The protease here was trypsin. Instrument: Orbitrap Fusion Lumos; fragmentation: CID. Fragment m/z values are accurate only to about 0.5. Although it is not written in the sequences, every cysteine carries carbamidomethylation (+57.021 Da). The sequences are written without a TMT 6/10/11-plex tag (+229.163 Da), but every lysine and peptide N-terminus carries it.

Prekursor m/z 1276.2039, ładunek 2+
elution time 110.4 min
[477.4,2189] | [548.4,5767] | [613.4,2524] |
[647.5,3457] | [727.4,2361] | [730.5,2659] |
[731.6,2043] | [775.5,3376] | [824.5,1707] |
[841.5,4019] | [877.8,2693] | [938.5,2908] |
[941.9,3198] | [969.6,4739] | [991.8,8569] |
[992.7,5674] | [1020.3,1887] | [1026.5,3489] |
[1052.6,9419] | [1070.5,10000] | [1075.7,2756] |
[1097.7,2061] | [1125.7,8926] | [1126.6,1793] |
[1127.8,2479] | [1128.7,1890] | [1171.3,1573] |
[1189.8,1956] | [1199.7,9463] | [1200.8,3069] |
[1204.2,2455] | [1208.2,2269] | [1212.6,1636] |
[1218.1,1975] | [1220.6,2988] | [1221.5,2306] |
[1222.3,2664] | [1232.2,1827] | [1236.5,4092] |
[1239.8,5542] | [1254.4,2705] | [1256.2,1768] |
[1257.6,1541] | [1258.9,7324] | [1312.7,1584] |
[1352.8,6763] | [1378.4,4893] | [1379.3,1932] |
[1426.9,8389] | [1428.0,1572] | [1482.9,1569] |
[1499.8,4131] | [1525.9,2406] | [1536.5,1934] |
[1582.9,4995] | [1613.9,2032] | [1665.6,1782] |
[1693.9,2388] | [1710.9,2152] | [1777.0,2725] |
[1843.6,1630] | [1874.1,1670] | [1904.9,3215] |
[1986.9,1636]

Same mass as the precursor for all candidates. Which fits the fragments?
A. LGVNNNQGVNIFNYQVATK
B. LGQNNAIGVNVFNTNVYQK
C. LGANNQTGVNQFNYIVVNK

Select A (LGVNNNQGVNIFNYQVATK). Count of matched b and y ions: 24 for A, 0 for B and 0 for C.

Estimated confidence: near certain, 99%
Peak annotations:
mz,ion
1199.7,y8
1052.6,y7
1125.7,b9
1426.9,y10
1352.8,b11
548.4,y3
1239.8,b10
1582.9,y12
969.6,b7
1499.8,b12
841.5,b6
1026.5,b8
647.5,y4
775.5,y5
1904.9,b15
1200.8,y8 M+1
938.5,y6
1777.0,b14
613.4,b4
1525.9,y11
1693.9,y13-NH3
727.4,b5
477.4,y2
1710.9,y13
1097.7,a9
1613.9,b13
1126.6,b9 M+1
824.5,b6-NH3
1312.7,y9
1428.0,y10 M+1
1482.9,b12-NH3